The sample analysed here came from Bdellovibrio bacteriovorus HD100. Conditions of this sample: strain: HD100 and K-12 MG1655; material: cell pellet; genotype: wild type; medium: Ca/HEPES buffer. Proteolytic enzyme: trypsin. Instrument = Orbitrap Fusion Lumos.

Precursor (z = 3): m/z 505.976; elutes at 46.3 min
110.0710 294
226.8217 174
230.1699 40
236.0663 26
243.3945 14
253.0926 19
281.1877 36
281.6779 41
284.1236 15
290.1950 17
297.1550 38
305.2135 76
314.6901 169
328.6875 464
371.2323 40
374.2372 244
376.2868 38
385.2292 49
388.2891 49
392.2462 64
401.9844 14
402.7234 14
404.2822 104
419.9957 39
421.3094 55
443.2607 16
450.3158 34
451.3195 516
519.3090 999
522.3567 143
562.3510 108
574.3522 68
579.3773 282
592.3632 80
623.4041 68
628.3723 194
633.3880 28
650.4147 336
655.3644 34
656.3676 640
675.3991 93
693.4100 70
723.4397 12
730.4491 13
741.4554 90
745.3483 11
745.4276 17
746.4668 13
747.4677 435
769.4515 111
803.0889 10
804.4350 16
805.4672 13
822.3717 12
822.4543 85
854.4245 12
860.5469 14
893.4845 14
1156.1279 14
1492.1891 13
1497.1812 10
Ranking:
1) (+304.21)-VDHLPAQK(+304.21) [99%]
Modifications: a TMTpro tag on the N-terminus and a TMTpro tag on K8 | Theoretical neutral mass: 1514.9066 Da | Backbone bonds with an ion: 7 of 7 | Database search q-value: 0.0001 | Protein match: Spermidine/putrescine transport ATP-binding protein potA (Bd1419, Q6MN44) | Location: 65-72
Peak annotations: {"imm. H": 110.0710, "internal DH": 253.0926, "y2-NH3 2+": 281.6779, "y2 2+": 290.1950, "internal PAQ": 297.1550, "tag ion": 305.2135, "b3 2+": 328.6875, "y4 2+": 374.2372, "a1": 376.2868, "b4 2+": 385.2292, "b1": 404.2822, "y1": 451.3195, "b2": 519.3090, "y2-NH3": 562.3510, "y2": 579.3773, "a3": 628.3723, "y3-NH3": 633.3880, "y3": 650.4147, "b3": 656.3676, "a4": 741.4554, "y4": 747.4677, "b4": 769.4515, "y5": 860.5469}